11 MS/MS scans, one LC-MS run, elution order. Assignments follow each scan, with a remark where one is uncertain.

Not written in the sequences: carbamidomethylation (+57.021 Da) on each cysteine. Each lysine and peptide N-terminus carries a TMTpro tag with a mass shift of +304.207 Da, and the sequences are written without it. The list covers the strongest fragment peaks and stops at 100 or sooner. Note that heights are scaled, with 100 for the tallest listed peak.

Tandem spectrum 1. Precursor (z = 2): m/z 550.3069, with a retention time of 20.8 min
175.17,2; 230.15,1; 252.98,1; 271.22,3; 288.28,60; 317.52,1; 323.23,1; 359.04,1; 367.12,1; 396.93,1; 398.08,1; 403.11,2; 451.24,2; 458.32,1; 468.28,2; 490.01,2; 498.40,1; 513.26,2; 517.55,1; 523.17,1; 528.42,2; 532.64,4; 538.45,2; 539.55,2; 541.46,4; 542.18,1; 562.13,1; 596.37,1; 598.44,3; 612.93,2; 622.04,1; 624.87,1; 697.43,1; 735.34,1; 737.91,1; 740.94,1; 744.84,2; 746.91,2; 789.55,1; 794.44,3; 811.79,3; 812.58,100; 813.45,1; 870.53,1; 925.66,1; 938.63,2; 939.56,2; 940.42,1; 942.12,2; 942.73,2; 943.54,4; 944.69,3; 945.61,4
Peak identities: {"175.17": "y1 +R", "288.28": "y2 +L", "468.28": "b1 +Y", "812.58": "b5", "271.22": "y2-17", "794.44": "b5-18", "541.46": "precursor-18^2", "813.45": "b5 isotope"}
Best candidate: YGATDLR (90%)
Mods: only the fixed ones; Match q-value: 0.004; Organism: Homo sapiens; Precursor neutral mass: 1098.599 Da

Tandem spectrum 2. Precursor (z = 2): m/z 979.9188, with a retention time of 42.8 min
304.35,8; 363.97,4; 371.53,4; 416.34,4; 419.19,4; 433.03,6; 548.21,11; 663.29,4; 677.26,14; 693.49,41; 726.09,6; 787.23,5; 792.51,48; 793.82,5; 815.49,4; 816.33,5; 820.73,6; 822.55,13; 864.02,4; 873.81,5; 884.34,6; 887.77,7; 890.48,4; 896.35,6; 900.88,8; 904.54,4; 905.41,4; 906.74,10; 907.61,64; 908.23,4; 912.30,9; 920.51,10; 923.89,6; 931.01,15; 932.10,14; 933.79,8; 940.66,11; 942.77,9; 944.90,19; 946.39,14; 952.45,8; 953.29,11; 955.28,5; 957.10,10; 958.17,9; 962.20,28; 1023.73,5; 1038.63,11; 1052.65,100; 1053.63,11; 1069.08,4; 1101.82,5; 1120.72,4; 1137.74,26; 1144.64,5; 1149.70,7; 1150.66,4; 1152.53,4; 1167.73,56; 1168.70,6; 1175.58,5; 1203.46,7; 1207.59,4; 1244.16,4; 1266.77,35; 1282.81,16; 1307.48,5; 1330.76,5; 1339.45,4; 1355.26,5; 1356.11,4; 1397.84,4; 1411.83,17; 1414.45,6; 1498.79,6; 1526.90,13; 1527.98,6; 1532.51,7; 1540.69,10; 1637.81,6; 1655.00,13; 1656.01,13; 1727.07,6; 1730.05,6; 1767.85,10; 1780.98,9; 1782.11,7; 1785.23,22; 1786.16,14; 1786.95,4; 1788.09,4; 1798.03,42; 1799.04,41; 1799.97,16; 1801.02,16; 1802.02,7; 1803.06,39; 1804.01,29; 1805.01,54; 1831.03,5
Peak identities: {"304.35": "y2 +ER", "693.49": "y5 +MEE", "822.55": "y6 +E", "1052.65": "y8 +MV", "1167.73": "y9 +D", "1282.81": "y10 +D", "1411.83": "y11 +E", "1540.69": "y12 +E", "792.51": "b4", "907.61": "b5 +D", "1038.63": "b6 +M", "1137.74": "b7 +V", "1266.77": "b8 +E", "1397.84": "b9 +M", "1526.90": "b10 +E", "416.34": "y3-17", "904.54": "y7-17", "1149.70": "y9-18", "890.48": "b5-17", "1120.72": "b7-17", "1637.81": "b11-18", "1767.85": "b12-17", "1498.79": "a10", "1053.63": "y8 isotope", "1168.70": "y9 isotope", "1527.98": "b10 isotope"}
Best candidate: NEEDDMVEMEEER (99%)
Mods: only the fixed ones; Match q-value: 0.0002; Organism: Homo sapiens; Precursor neutral mass: 1957.823 Da

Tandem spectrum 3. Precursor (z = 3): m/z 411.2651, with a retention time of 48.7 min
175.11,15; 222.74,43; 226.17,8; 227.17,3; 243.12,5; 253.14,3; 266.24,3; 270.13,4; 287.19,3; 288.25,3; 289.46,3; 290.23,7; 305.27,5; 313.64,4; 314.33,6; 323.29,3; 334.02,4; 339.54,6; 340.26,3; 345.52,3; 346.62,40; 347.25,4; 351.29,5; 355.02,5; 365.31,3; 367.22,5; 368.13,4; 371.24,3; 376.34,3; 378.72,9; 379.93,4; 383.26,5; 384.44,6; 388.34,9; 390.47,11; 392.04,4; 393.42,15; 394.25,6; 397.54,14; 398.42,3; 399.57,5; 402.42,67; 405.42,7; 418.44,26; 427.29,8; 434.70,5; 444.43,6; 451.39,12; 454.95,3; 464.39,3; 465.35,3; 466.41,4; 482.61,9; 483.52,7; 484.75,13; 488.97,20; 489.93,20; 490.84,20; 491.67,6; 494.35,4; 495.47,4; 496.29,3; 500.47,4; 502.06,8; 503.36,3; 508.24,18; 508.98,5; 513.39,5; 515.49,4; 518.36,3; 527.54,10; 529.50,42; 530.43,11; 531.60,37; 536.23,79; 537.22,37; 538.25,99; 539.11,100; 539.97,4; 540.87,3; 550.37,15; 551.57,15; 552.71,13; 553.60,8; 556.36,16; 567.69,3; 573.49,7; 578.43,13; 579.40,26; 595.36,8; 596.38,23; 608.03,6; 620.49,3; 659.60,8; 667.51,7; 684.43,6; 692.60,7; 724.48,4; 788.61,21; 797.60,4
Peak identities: {"175.11": "y1 +R", "444.43": "y3 +LR", "222.74": "y3^2", "573.49": "y4 +E", "418.44": "b1 +L", "531.60": "b2 +L", "659.60": "b3 +Q", "788.61": "b4 +E", "451.39": "b5^2 +L", "529.50": "b6^2 +R", "390.47": "a1"}
Best candidate: LLQELRR (60%); alternatively LIQELRR (25%); alternatively anything else (15%)
Precursor neutral mass: 1230.773 Da

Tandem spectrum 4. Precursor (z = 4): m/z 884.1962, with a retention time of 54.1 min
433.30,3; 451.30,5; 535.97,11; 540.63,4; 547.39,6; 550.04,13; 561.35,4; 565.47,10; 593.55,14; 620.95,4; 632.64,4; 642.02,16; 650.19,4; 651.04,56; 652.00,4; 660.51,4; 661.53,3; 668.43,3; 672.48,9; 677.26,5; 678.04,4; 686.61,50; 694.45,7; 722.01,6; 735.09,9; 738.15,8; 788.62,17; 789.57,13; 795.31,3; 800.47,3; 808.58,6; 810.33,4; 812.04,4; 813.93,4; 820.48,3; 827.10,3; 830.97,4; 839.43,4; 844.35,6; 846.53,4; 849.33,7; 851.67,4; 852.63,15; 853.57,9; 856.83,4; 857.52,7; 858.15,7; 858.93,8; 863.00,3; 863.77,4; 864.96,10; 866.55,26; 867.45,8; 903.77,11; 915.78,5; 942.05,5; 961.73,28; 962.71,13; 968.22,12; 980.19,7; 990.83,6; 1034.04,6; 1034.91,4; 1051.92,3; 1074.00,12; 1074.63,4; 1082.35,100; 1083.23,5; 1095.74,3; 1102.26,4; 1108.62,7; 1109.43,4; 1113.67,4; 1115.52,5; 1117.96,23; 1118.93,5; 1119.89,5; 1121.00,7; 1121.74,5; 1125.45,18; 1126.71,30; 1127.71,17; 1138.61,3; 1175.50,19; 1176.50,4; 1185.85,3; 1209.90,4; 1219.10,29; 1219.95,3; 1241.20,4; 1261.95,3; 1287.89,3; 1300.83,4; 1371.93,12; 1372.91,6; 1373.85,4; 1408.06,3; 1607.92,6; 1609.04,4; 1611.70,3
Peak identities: {"565.47": "y2 +NK", "808.58": "y4 +NE", "788.62": "y8^2", "968.22": "y11^2 +ETE", "1082.35": "y13^2 +PM", "1117.96": "y14^2 +A", "1175.50": "y15^2 +D", "1219.10": "y16^2 +S", "547.39": "b2 +QN", "660.51": "b3 +L", "846.53": "b5 +EG", "961.73": "b6 +D", "550.04": "b7^2 +H", "1185.85": "b8 +S", "593.55": "b8^2", "1300.83": "b9 +D", "651.04": "b9^2", "1371.93": "b10 +A", "686.61": "b10^2", "735.09": "b11^2 +P", "864.96": "b13^2 +ME", "980.19": "b15^2 +TE", "632.64": "a3", "903.77": "y10^2 or b19-18^3", "1074.00": "b17^2 or y13-17^2", "962.71": "b6 isotope", "1372.91": "b10 isotope"}
Best candidate: QNLEGDHSDAPMETETSFKNENK (99%)
Mods: only the fixed ones; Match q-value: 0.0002; Organism: Homo sapiens; Precursor neutral mass: 3532.756 Da

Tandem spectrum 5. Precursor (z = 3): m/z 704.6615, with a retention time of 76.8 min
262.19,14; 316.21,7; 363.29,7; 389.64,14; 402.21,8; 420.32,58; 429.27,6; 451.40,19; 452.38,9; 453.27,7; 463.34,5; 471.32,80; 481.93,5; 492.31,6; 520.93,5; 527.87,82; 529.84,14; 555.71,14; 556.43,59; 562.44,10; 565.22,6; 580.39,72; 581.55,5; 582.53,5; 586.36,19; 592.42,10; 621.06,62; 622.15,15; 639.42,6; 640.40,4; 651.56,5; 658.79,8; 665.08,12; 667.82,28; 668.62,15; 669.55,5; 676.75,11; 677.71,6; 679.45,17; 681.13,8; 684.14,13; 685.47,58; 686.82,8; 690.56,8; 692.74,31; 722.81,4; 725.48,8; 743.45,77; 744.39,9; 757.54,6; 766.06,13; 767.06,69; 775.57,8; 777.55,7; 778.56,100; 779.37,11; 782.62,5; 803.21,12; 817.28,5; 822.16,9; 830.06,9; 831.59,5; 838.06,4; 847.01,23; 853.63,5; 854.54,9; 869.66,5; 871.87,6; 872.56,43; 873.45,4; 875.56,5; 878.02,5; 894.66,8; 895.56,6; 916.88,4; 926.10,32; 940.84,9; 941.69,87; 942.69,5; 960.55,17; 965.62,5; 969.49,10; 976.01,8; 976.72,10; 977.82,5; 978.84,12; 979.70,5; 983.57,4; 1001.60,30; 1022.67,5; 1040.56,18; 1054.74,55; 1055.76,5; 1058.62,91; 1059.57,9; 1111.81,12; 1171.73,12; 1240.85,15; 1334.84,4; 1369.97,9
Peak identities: {"262.19": "y2 +SR", "363.29": "y3 +T", "420.32": "y4 +G", "580.39": "y5 +C", "743.45": "y6 +Y", "872.56": "y7 +E", "1001.60": "y8 +E", "1058.62": "y9 +G", "529.84": "y9^2", "1171.73": "y10 +L", "586.36": "y10^2", "1334.84": "y11 +Y", "667.82": "y11^2", "679.45": "b3 +NME", "778.56": "b4 +V", "941.69": "b5 +Y", "1054.74": "b6 +L", "1111.81": "b7 +G", "556.43": "b7^2", "1240.85": "b8 +E", "621.06": "b8^2", "685.47": "b9^2 +E", "767.06": "b10^2 +Y", "847.01": "b11^2 +C", "875.56": "b12^2 +G", "926.10": "b13^2 +T", "969.49": "b14^2 +S", "562.44": "y5-18", "725.48": "y6-18", "854.54": "y7-18", "983.57": "y8-18", "1040.56": "y9-18", "838.06": "b11-18^2", "960.55": "b14-18^2", "651.56": "a3", "581.55": "y5 isotope", "744.39": "y6 isotope", "779.37": "b4 isotope", "873.45": "y7 isotope", "942.69": "b5 isotope", "1055.76": "b6 isotope", "1059.57": "y9 isotope"}
Best candidate: NMEVYLGEEYCGTSR (99%)
Mods: only the fixed ones; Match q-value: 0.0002; Organism: Homo sapiens; Precursor neutral mass: 2110.963 Da

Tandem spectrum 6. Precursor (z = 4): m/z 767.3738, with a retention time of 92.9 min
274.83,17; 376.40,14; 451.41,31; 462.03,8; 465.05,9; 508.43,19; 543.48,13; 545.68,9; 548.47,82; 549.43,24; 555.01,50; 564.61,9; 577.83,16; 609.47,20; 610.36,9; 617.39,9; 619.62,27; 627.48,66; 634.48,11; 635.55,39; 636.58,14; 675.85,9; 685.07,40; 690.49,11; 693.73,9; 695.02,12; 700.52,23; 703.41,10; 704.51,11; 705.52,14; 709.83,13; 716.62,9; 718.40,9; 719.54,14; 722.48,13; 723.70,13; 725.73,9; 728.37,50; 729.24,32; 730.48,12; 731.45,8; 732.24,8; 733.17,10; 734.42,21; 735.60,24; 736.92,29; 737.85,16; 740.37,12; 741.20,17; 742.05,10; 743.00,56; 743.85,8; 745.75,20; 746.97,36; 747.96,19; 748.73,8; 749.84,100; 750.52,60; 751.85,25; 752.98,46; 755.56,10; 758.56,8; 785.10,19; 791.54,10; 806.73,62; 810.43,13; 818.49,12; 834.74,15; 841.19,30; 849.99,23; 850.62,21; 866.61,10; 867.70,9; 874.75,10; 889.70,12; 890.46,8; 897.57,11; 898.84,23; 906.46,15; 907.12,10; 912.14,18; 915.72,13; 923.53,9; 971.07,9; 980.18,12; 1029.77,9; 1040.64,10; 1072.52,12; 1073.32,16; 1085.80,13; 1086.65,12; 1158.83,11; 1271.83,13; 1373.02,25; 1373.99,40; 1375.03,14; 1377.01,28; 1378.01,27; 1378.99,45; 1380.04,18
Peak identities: {"451.41": "y1 +K", "548.47": "y2 +P", "635.55": "y3 +S", "555.01": "y7^2", "685.07": "y9^2 +ME", "728.37": "y10^2 +S", "785.10": "y11^2 +I", "834.74": "y12^2 +V", "898.84": "y13^2 +Q", "1073.32": "y16^2 +YSV", "376.40": "b1 +A", "705.52": "b4 +AEE", "749.84": "b11^2", "806.73": "b12^2 +I", "849.99": "b13^2 +S", "915.72": "b14^2 +M", "980.18": "b15^2 +E", "549.43": "y2 isotope", "636.58": "y3 isotope"}
Best candidate: AAEECGYSVQVISMEPESCSPK (98%)
Mods: only the fixed ones; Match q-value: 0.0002; Organism: Homo sapiens; Precursor neutral mass: 3065.466 Da

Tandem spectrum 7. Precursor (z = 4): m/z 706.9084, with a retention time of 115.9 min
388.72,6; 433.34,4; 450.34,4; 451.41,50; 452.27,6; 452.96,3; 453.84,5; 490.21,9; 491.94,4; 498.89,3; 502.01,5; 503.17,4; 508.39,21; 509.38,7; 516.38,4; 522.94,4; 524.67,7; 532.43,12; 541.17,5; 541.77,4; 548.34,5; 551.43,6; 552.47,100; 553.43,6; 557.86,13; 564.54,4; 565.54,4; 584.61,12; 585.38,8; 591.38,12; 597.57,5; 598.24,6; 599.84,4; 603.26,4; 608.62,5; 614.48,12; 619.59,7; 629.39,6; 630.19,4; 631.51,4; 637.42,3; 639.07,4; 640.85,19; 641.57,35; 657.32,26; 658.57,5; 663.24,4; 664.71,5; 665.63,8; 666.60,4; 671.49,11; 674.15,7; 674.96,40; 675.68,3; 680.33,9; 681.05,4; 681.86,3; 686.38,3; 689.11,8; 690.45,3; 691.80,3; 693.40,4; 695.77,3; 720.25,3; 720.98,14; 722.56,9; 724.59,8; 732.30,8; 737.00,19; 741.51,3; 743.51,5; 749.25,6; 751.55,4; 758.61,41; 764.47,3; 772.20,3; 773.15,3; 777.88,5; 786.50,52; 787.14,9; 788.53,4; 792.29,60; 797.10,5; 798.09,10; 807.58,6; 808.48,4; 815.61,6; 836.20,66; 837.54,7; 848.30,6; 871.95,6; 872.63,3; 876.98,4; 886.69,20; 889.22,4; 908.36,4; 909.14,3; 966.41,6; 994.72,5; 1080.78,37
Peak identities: {"451.41": "y1 +K", "552.47": "y2 +T", "665.63": "y3 +I", "722.56": "y4 +G", "837.54": "y5 +D", "680.33": "b7^2", "737.00": "b8^2 +L", "786.50": "b9^2 +V", "836.20": "b10^2 +V", "886.69": "b11^2 +T", "1080.78": "b15^2", "724.59": "y11-18^2", "452.27": "y1 isotope", "553.43": "y2 isotope", "666.60": "y3 isotope"}
Best candidate: KSTGFETLVVTSEDGITK (99%)
Mods: only the fixed ones; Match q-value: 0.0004; Organism: Homo sapiens; Precursor neutral mass: 2823.604 Da

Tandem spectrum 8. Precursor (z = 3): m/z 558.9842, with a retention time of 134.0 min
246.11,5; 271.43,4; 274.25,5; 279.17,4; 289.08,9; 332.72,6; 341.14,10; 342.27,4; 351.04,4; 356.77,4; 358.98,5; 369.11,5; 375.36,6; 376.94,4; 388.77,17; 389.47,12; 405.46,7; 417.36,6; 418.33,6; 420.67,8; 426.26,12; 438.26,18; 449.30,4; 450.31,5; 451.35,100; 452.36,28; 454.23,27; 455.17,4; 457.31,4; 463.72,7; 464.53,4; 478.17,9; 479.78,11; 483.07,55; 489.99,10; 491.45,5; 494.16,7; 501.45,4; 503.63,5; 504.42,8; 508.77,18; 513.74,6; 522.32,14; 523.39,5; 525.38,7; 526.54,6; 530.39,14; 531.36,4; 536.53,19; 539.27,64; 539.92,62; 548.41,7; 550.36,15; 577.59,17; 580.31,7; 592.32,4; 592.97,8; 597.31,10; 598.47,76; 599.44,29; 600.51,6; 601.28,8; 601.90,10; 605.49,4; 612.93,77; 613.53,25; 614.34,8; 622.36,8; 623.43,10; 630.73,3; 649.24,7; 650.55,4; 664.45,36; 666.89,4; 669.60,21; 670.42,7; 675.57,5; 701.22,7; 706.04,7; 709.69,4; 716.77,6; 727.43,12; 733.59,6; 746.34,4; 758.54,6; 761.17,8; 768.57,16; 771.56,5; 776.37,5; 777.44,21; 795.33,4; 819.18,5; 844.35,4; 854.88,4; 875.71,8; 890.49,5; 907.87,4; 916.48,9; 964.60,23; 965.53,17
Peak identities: {"451.35": "y1 +K", "598.47": "y2 +F", "768.57": "y4 +GL", "388.77": "b4^2", "454.23": "b5^2 +M", "964.60": "b6 +G", "483.07": "b6^2", "539.27": "b7^2 +L", "612.93": "b8^2 +F", "530.39": "b7-18^2", "452.36": "y1 isotope", "599.44": "y2 isotope", "965.53": "b6 isotope"}
Best candidate: DENIMGLFK (90%)
Mods: only the fixed ones; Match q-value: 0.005; Organism: Homo sapiens; Precursor neutral mass: 1673.931 Da

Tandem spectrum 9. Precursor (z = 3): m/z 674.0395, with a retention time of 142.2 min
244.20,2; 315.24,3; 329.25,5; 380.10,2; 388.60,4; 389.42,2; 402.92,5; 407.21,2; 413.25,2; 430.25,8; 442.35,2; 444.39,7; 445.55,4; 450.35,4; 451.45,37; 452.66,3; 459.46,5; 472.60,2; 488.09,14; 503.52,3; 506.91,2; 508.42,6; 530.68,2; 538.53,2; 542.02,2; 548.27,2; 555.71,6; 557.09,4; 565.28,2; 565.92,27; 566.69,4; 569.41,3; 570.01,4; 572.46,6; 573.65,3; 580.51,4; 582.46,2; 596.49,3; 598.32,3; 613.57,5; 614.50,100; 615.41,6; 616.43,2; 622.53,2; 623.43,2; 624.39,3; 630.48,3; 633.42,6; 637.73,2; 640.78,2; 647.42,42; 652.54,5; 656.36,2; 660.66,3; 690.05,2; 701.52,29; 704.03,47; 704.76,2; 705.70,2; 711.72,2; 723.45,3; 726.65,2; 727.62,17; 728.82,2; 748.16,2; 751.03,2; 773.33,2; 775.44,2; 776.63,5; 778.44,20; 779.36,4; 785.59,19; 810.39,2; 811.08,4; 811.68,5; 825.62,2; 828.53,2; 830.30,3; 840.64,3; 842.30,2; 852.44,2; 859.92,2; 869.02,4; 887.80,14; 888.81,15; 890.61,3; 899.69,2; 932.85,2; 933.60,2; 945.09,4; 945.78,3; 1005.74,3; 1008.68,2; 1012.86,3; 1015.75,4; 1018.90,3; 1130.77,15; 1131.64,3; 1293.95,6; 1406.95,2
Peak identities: {"451.45": "y1 +K", "614.50": "y2 +Y", "727.62": "y3 +I", "890.61": "y4 +Y", "1005.74": "y5 +D", "503.52": "y5^2", "660.66": "y7^2 +WQ", "459.46": "b2 +GP", "572.46": "b3 +L", "701.52": "b4 +E", "887.80": "b5 +W", "444.39": "b5^2", "1015.75": "b6 +Q", "508.42": "b6^2", "1130.77": "b7 +D", "565.92": "b7^2", "647.42": "b8^2 +Y", "704.03": "b9^2 +I", "785.59": "b10^2 +Y", "596.49": "y2-18", "615.41": "y2 isotope", "728.82": "y3 isotope", "1131.64": "b7 isotope"}
Best candidate: GPLEWQDYIYK (99%)
Mods: only the fixed ones; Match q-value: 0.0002; Organism: Homo sapiens; Precursor neutral mass: 2019.097 Da

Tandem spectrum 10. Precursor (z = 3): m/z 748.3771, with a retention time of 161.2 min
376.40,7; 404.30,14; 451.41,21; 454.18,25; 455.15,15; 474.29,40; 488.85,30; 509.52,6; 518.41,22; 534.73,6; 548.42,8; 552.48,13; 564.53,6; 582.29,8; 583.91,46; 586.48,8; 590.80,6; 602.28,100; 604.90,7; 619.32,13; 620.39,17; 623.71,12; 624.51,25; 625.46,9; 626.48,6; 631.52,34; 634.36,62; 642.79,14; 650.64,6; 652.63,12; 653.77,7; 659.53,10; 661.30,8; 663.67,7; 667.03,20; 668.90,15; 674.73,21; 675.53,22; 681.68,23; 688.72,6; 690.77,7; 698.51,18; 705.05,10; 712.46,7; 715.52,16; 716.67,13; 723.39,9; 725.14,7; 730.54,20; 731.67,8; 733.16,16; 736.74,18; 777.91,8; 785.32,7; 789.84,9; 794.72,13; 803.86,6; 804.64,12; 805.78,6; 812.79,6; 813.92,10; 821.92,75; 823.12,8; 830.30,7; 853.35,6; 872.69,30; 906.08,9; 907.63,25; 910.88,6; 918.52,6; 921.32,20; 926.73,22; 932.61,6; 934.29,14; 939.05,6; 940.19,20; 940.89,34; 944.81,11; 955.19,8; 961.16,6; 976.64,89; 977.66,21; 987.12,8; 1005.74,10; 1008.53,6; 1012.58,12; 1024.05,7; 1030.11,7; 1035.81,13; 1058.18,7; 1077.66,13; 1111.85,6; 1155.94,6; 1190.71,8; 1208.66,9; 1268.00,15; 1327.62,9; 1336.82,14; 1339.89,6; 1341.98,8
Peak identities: {"619.32": "y4", "976.64": "y7 +PEM", "488.85": "y7^2", "1077.66": "y8 +T", "1208.66": "y9 +M", "604.90": "y9^2", "668.90": "y10^2 +Q", "404.30": "b1 +V", "631.52": "b3 +IN", "907.63": "b5 +LY", "1035.81": "b6 +Q", "583.91": "b7^2 +M", "634.36": "b8^2 +T", "906.08": "b12^2", "602.28": "y4-17", "376.40": "a1", "977.66": "y7 isotope"}
Best candidate: VINLYQMTPEMWEER (99%)
Mods: only the fixed ones; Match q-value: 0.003; Organism: Homo sapiens; Precursor neutral mass: 2242.109 Da

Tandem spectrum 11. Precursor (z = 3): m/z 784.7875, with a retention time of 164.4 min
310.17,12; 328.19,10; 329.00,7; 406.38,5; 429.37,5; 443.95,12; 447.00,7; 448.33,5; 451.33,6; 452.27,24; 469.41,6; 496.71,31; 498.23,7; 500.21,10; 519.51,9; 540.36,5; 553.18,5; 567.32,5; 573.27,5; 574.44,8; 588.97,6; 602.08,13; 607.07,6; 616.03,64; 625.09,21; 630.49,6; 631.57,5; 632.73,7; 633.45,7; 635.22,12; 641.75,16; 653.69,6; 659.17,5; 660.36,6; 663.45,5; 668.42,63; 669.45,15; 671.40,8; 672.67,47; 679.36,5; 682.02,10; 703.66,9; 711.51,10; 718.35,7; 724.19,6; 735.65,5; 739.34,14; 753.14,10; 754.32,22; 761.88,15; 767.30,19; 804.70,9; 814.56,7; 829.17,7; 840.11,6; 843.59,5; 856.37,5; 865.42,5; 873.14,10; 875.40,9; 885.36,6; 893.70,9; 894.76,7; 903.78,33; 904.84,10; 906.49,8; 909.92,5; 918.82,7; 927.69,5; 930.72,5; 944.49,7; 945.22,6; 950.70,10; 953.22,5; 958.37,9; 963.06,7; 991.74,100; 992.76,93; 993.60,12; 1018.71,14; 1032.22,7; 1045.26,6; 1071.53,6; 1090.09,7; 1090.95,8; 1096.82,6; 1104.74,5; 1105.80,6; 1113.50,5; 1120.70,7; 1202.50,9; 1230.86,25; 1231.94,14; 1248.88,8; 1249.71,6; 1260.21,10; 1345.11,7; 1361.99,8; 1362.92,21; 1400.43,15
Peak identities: {"500.21": "y4", "668.42": "y6 +PA", "991.74": "y9 +PLL", "496.71": "y9^2", "1104.74": "y10 +I", "406.38": "b1 +T", "519.51": "b2 +L", "632.73": "b3 +L", "703.66": "b4 +A", "804.70": "b5 +T", "903.78": "b6 +V", "1018.71": "b7 +D", "1248.88": "b9 +ET", "625.09": "b9^2", "1361.99": "b10 +I", "1230.86": "b9-18", "616.03": "b9-18^2", "672.67": "b10-18^2", "574.44": "y16^3 or b8^2", "669.45": "y6 isotope", "904.84": "b6 isotope", "1231.94": "b9-18 isotope", "1249.71": "b9 isotope"}
Best candidate: TLLATVDETIPLLPASTHR (99%)
Mods: only the fixed ones; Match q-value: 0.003; Organism: Homo sapiens; Precursor neutral mass: 2351.341 Da

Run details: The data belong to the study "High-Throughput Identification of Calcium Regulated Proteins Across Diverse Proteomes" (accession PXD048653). The sample was taken from Homo sapiens. The peptides come from proteins digested with trypsin. Setup: Orbitrap Eclipse, CID. MS2 resolution: low (0.5 m/z tolerance).